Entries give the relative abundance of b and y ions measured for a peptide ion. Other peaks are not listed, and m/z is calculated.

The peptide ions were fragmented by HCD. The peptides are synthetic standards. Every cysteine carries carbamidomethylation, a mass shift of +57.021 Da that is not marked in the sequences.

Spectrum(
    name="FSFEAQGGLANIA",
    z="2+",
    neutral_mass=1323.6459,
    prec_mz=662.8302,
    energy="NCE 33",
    ions=[(203.139, 999, "y2+"), (235.108, 597, "b2+"), (317.182, 132, "y3+"), (511.219, 464, "b4+"), (582.256, 147, "b5+"), (710.314, 324, "b6+"), (824.357, 758, "b8+"), (937.441, 598, "b9+"), (1008.479, 411, "b10+"), (1122.521, 421, "b11+")]
)

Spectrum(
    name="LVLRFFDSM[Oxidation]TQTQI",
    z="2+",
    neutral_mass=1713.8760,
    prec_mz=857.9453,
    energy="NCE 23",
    ions=[(213.160, 131, "b2+"), (260.160, 577, "y2+"), (326.244, 34, "b3+"), (361.208, 719, "y3+"), (482.345, 244, "b4+"), (489.267, 126, "y4+"), (563.292, 51, "b9++"), (590.314, 197, "y5+"), (613.816, 95, "b10++"), (629.413, 136, "b5+"), (677.845, 455, "b11++"), (728.369, 897, "b12++"), (751.869, 157, "y12++"), (776.482, 513, "b6+"), (792.398, 999, "b13++"), (801.403, 44, "y13++"), (824.382, 147, "y7+"), (891.509, 511, "b7+"), (939.409, 112, "y8+"), (978.541, 156, "b8+"), (1086.477, 39, "y9+"), (1125.576, 443, "b9+"), (1226.624, 325, "b10+"), (1233.546, 65, "y10+"), (1354.682, 822, "b11+"), (1389.647, 35, "y11+"), (1455.730, 493, "b12+"), (1502.731, 31, "y12+")]
)

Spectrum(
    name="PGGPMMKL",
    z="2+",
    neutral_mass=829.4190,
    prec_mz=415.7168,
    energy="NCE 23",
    ions=[(132.102, 999, "y1+"), (155.081, 208, "b2+"), (212.103, 116, "b3+"), (260.197, 285, "y2+"), (309.156, 58, "b4+"), (310.169, 39, "y5++"), (350.169, 82, "b7++"), (391.237, 117, "y3+"), (440.196, 350, "b5+"), (571.237, 768, "b6+"), (619.331, 130, "y5+"), (676.352, 256, "y6+"), (733.374, 832, "y7+")]
)

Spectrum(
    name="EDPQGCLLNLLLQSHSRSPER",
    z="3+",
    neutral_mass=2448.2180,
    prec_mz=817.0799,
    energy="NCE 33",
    ions=[(175.119, 228, "y1+"), (542.268, 62, "y9++"), (598.810, 73, "y10++"), (655.352, 119, "y11++"), (711.894, 85, "y12++"), (768.916, 419, "y13++"), (825.458, 334, "y14++"), (882.000, 260, "y15++"), (955.470, 31, "y8+"), (962.015, 209, "y16++"), (981.497, 45, "b17++"), (990.526, 999, "y17++"), (1054.555, 257, "y18++"), (1083.529, 30, "y9+"), (1103.082, 179, "y19++")]
)

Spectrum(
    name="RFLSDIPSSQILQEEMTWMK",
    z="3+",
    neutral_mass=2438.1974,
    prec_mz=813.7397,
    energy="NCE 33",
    ions=[(147.113, 267, "y1+"), (278.153, 183, "y2+"), (415.232, 33, "b7++"), (464.233, 224, "y3+"), (565.280, 183, "y4+"), (566.293, 126, "b10++"), (619.320, 799, "b5+"), (622.835, 33, "b11++"), (696.321, 116, "y5+"), (732.404, 999, "b6+"), (825.363, 121, "y6+"), (916.489, 115, "b8+"), (954.406, 214, "y7+"), (1003.521, 106, "b9+"), (1082.464, 155, "y8+"), (1131.579, 411, "b10+"), (1195.549, 251, "y9+"), (1244.663, 137, "b11+"), (1308.633, 48, "y10+")]
)

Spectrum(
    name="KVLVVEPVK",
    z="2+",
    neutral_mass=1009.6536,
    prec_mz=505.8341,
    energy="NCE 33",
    ions=[(147.113, 216, "y1+"), (228.171, 142, "b2+"), (246.181, 52, "y2+"), (334.721, 8, "b6++"), (341.255, 54, "b3+"), (343.234, 690, "y3+"), (440.323, 47, "b4+"), (472.277, 103, "y4+"), (539.392, 47, "b5+"), (571.345, 225, "y5+"), (668.434, 171, "b6+"), (670.413, 291, "y6+"), (765.487, 33, "b7+"), (783.497, 999, "y7+"), (864.555, 60, "b8+"), (882.566, 372, "y8+")]
)

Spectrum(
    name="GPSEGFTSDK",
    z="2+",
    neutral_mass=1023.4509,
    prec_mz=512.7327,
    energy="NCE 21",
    ions=[(147.113, 86, "y1+"), (155.081, 564, "b2+"), (242.114, 370, "b3+"), (262.140, 74, "y2+"), (349.172, 176, "y3+"), (371.156, 387, "b4+"), (428.178, 57, "b5+"), (435.696, 186, "y8++"), (450.219, 269, "y4+"), (484.222, 572, "y9++"), (575.246, 75, "b6+"), (597.288, 201, "y5+"), (654.309, 999, "y6+"), (676.294, 45, "b7+"), (763.326, 18, "b8+"), (783.352, 353, "y7+"), (870.384, 917, "y8+"), (878.353, 66, "b9+")]
)

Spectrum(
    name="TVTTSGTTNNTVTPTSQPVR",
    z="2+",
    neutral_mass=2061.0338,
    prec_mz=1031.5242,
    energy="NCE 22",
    ions=[(175.119, 83, "y1+"), (201.123, 44, "b2+"), (274.187, 8, "y2+"), (302.171, 30, "b3+"), (371.240, 375, "y3+"), (403.219, 14, "b4+"), (490.251, 27, "b5+"), (499.299, 74, "y4+"), (547.272, 22, "b6+"), (586.331, 82, "y5+"), (648.320, 41, "b7+"), (687.378, 15, "y6+"), (707.868, 4, "y13++"), (749.368, 27, "b8+"), (758.392, 8, "y14++"), (784.431, 999, "y7+"), (786.902, 19, "y15++"), (830.418, 57, "y16++"), (863.411, 42, "b9+"), (880.942, 105, "y17++"), (885.479, 887, "y8+"), (931.466, 220, "y18++"), (977.453, 83, "b10+"), (981.000, 5, "y19++"), (984.547, 169, "y9+"), (1078.501, 86, "b11+"), (1085.595, 130, "y10+"), (1177.570, 137, "b12+"), (1199.638, 113, "y11+"), (1278.617, 163, "b13+"), (1313.681, 125, "y12+"), (1375.670, 6, "b14+"), (1414.729, 123, "y13+"), (1476.718, 14, "b15+"), (1515.776, 51, "y14+"), (1563.750, 14, "b16+"), (1572.798, 104, "y15+"), (1659.830, 56, "y16+"), (1691.808, 42, "b17+"), (1760.877, 15, "y17+"), (1861.925, 12, "y18+"), (1887.929, 15, "b19+")]
)

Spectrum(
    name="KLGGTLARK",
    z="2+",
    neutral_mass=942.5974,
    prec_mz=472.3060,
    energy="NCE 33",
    ions=[(147.113, 90, "y1+"), (242.186, 81, "b2+"), (303.214, 9, "y2+"), (351.716, 17, "y7++"), (374.251, 23, "y3+"), (399.253, 33, "b8++"), (408.259, 238, "y8++"), (487.335, 25, "y4+"), (588.383, 34, "y5+"), (645.404, 70, "y6+"), (702.426, 999, "y7+"), (797.499, 24, "b8+"), (815.510, 639, "y8+")]
)

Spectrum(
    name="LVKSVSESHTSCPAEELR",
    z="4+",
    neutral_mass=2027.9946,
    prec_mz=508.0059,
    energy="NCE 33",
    ions=[(175.119, 241, "y1+"), (213.160, 91, "b2+"), (288.203, 404, "y2+"), (357.693, 122, "y6++"), (417.246, 332, "y3+"), (428.287, 29, "b4+"), (534.788, 78, "b10++"), (546.288, 999, "y4+"), (578.304, 134, "b11++"), (617.325, 231, "y5+"), (658.319, 324, "b12++"), (714.378, 145, "y6+")]
)

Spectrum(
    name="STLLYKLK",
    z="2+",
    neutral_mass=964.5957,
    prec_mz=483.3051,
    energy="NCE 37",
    ions=[(147.113, 256, "y1+"), (189.087, 607, "b2+"), (260.197, 555, "y2+"), (302.171, 142, "b3+"), (332.723, 41, "y5++"), (388.292, 479, "y3+"), (415.255, 44, "b4+"), (439.789, 18, "y7++"), (551.355, 999, "y4+"), (578.318, 4, "b5+"), (664.439, 896, "y5+"), (777.523, 430, "y6+"), (819.497, 14, "b7+"), (878.571, 23, "y7+")]
)